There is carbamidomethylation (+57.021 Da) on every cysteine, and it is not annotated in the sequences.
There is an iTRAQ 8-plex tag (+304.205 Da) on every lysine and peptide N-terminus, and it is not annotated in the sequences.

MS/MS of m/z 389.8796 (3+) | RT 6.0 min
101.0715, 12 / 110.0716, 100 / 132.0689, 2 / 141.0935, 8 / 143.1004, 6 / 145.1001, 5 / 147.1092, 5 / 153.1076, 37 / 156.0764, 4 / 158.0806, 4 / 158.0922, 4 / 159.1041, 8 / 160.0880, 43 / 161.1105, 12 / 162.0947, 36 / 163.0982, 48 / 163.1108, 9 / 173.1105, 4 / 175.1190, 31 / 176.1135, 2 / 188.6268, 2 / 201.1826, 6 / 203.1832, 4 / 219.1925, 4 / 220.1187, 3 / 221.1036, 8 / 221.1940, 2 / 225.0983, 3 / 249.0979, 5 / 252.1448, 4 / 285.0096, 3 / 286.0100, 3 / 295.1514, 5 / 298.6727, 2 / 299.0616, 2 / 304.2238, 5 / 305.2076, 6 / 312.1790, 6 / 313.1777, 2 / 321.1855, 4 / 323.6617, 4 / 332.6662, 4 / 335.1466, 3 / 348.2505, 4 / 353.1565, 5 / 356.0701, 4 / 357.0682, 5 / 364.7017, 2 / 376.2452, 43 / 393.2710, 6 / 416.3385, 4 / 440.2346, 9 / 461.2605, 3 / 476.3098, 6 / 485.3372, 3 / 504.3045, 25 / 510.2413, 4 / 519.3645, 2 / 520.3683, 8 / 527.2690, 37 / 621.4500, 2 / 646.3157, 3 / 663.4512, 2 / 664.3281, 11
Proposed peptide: AQHSQHR [99%]
Molecular formula: C41[13C]7H78N19[15N]O14
Precursor mass error: -3.6 ppm
Bond coverage: 6 of 6
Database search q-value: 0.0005
Measured neutral mass: 1166.617 Da
Residues the ladder does not order: none
Fragment ions: 175.12 -> y(1) | 312.18 -> y(2) | 440.23 -> y(3) | 527.27 -> y(4) | 664.33 -> y(5) | 332.67 -> y(5) 2+ | 376.25 -> b(1) | 504.30 -> b(2) | 321.19 -> b(3) 2+ | 364.70 -> b(4) 2+ | 158.09 -> y(1)-NH3 | 295.15 -> y(2)-NH3 | 510.24 -> y(4)-NH3 | 646.32 -> y(5)-H2O | 323.66 -> y(5)-H2O 2+ | 348.25 -> a(1) | 476.31 -> a(2) | 225.10 -> HS internal | 335.15 -> QHS-H2O internal | 353.16 -> QHS internal | 101.07 -> Q immonium | 110.07 -> H immonium

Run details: Sample species: Homo sapiens. Conditions of this sample: material: uterosacral ligament connective tissue. The sample was digested using trypsin. MS/MS acquired on Q Exactive.